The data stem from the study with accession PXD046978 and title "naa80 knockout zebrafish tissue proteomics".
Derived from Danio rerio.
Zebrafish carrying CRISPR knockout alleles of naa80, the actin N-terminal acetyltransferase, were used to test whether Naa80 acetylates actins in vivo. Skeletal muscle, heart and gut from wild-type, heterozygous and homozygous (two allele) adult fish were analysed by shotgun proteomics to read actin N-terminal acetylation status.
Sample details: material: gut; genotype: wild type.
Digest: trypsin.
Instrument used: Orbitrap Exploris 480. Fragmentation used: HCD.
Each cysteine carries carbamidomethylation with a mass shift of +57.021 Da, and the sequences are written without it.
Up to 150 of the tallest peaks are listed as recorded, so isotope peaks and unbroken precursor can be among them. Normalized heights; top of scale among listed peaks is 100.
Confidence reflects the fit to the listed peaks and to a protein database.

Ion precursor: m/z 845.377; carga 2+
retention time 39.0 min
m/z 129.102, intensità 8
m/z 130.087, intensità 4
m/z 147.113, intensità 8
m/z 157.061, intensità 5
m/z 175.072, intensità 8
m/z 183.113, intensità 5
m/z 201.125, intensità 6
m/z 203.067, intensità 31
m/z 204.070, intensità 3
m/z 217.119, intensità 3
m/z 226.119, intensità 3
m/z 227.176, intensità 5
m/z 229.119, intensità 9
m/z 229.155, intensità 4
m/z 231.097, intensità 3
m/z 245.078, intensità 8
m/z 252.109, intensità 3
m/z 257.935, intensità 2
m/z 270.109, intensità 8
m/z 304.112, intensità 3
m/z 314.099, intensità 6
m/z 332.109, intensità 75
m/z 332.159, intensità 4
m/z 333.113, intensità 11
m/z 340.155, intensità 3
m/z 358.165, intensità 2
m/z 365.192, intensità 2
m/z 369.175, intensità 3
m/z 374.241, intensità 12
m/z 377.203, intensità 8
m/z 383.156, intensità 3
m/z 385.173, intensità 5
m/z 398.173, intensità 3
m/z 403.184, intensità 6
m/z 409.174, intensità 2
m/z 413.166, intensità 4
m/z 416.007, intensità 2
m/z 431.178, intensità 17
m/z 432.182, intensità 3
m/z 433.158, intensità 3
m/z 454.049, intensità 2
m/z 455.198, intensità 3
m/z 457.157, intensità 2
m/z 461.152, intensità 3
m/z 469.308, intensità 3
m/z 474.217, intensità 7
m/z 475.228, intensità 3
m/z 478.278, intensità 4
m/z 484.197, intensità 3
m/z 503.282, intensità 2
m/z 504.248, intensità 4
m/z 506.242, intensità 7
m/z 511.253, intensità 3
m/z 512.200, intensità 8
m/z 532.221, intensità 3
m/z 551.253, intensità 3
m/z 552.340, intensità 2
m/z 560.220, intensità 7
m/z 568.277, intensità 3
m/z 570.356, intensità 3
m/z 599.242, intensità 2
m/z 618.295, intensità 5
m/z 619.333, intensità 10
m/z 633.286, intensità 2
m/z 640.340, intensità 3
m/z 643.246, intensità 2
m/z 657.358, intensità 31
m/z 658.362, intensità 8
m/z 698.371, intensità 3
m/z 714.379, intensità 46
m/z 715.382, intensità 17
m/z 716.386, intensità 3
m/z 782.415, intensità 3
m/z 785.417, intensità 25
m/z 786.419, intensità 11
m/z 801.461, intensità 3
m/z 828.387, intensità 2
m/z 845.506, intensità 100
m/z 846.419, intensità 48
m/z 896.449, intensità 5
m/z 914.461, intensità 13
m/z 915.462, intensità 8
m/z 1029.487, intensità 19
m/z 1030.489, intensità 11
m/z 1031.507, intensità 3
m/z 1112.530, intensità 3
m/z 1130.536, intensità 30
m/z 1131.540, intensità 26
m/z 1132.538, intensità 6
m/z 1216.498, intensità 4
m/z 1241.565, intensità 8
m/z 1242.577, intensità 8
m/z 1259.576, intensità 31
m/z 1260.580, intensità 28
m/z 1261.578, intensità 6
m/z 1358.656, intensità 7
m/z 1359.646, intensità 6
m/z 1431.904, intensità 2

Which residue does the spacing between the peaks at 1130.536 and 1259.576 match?
Subtraction gives 129.040, which matches the residue mass of glutamate (E) (129.043).

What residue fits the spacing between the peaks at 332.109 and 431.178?
Gap 99.069: valine (V), residue mass 99.068.

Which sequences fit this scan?
1) SDEVETDEAGPGENLK: 99%

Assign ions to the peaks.
ion	m/z
y1-H2O	129.102
y1-NH3	130.087
y1	147.113
a2	175.072
internal EV-CO	201.125
b2	203.067
b2 isotope	204.070
internal AGP	226.119
internal EV	229.119
internal ET	231.097
internal DE	245.078
a3	304.112
b3-H2O	314.099
b3	332.109
b3 isotope	333.113
y3	374.241
a4	403.184
b4-H2O	413.166
b4	431.178
b4 isotope	432.182
y4	503.282
y10-H2O 2+	506.242
internal PGENL	511.253
b5	560.220
y6	657.358
y6 isotope	658.362
y7	714.379
y7 isotope	715.382
y7 2nd isotope	716.386
y8	785.417
y8 isotope	786.419
y9-H2O	896.449
y9	914.461
y9 isotope	915.462
y10	1029.487
y10 isotope	1030.489
y11-H2O	1112.530
y11	1130.536
y11 isotope	1131.540
y11 2nd isotope	1132.538
y12-H2O	1241.565
y12-H2O isotope	1242.577
y12	1259.576
y12 isotope	1260.580
y12 2nd isotope	1261.578
y13	1358.656

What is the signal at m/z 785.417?
m/z: 785.417 | Ion: y8 | Description: the last 8 residues (AGPGENLK), charge 1+

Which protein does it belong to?
G1 to S phase transition 1 (gspt1l, Q7T358), residues 426 to 441.

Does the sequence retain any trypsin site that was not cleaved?
No missed cleavages.

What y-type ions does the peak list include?
y1, y3, y4, y6, y7, y8, y9, y10, y11, y12 and y13.